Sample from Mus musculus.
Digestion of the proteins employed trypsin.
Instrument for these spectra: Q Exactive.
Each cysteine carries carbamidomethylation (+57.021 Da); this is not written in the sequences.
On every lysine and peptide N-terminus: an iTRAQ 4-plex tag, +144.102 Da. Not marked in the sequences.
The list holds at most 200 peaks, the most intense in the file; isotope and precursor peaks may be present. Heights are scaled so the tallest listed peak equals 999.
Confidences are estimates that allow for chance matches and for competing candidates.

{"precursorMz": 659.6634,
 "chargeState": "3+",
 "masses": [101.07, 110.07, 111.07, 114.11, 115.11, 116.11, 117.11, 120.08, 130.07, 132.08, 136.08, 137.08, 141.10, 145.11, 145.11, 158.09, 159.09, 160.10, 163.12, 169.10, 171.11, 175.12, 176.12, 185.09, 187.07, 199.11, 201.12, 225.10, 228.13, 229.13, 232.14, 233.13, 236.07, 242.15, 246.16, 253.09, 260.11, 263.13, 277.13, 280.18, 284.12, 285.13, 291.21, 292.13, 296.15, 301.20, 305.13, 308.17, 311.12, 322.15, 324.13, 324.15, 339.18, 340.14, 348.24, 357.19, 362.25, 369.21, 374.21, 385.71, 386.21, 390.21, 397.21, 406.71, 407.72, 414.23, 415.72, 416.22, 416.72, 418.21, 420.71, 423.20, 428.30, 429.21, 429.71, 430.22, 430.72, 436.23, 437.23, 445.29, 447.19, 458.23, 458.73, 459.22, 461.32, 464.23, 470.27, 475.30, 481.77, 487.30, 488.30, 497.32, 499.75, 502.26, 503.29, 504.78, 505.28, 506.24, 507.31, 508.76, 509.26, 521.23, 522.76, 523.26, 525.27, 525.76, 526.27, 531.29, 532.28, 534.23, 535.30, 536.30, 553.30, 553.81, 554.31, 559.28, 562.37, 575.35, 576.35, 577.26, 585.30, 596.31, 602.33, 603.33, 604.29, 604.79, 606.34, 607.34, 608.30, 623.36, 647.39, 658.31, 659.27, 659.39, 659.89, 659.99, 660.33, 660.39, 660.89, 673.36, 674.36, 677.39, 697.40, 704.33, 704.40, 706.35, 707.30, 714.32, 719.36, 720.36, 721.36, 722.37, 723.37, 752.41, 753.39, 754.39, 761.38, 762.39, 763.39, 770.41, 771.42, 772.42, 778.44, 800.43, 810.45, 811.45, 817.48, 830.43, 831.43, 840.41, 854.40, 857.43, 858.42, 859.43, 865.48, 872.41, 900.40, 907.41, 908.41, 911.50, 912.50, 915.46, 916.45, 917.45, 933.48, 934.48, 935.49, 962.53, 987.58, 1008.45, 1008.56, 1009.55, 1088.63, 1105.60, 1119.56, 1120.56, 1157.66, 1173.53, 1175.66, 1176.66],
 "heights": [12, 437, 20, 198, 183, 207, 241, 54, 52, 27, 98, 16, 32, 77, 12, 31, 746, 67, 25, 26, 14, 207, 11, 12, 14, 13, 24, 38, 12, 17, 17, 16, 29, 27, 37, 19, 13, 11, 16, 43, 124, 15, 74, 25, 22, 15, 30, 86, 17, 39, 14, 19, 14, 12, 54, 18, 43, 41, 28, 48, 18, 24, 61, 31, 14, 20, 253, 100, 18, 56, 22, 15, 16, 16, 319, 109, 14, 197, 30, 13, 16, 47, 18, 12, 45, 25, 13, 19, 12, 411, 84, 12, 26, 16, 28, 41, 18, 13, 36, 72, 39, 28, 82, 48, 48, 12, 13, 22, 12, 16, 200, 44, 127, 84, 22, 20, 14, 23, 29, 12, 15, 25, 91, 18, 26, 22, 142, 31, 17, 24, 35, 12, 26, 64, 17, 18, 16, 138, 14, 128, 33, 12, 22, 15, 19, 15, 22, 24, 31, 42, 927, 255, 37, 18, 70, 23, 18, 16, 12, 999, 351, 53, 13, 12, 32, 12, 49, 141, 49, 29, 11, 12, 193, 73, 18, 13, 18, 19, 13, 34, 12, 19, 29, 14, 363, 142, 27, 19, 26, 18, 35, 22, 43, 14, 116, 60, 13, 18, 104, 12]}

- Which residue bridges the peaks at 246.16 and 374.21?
  Taking the difference yields 128.05, in agreement with glutamine (Q), residue mass 128.06.

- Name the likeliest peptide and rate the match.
  * YQVADHWYPADLQAR	firm

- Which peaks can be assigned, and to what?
  y1 175.12, y2 246.16, y3 374.21, y4 487.30, y5 602.33, y6 673.36, y7 770.41, y7++ 385.71, y8 933.48, y9 1119.56, b1 308.17, b2 436.23, b3 535.30, b4 606.34, b5 721.36, b6 858.42, b6++ 429.71, b7++ 522.76, b8++ 604.29, y1-NH3 158.09, y2-NH3 229.13, y3-NH3 357.19, y4-NH3 470.27, y5-NH3 585.30, y7-H2O 752.41, y7-NH3 753.39, y8-NH3 916.45, b5-NH3 704.33, b6-H2O 840.41, b6-H2O++ 420.71, a1 280.18, a3 507.31, a6 830.43, int. PA-CO 141.10, int. PA 169.10, int. VA 171.11, int. AD 187.07, int. DH-CO 225.10, int. QV 228.13, int. LQ 242.15, int. DH 253.09, int. PAD 284.12, int. HW-CO 296.15, int. ADH 324.13, int. HW 324.15, int. PADL 397.21, int. VADH 423.20, int. YPAD 447.19, int. PADLQ 525.27, int. PADLQA 596.31, Q immonium 101.07, H immonium 110.07, Y immonium 136.08, W immonium 159.09, cleaved tag 145.11, tag reporter 114.11, tag reporter 115.11, tag reporter 116.11, tag reporter 117.11, H immonium 13C 111.07, Y immonium 13C 137.08, W immonium 13C 160.10, y1 13C 176.12, int. PAD 13C 285.13, y7++ 13C 386.21, b6++ 13C 430.22, b6++ 13C2 430.72, b2 13C 437.23, y4 13C 488.30, b7++ 13C 523.26, int. PADLQ 13C 526.27, b3 13C 536.30, y5 13C 603.33, b8++ 13C 604.79, b4 13C 607.34, y6 13C 674.36, b5 13C 722.37, b5 13C2 723.37, y7-NH3 13C 754.39, y7 13C 771.42, y7 13C2 772.42, a6 13C 831.43, b6 13C 859.43, y8 13C 934.48, y8 13C2 935.49, y9 13C 1120.56

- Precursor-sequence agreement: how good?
  A theoretical m/z of 659.6627 puts the error at +1.1 ppm.

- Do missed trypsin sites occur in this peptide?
  It has none.

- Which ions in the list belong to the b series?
  b1, b2, b3, b4, b5, b6, b7 and b8.

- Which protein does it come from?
  Glutathione S-transferase theta-2 (Gstt2, Q61133), residues 78 to 92.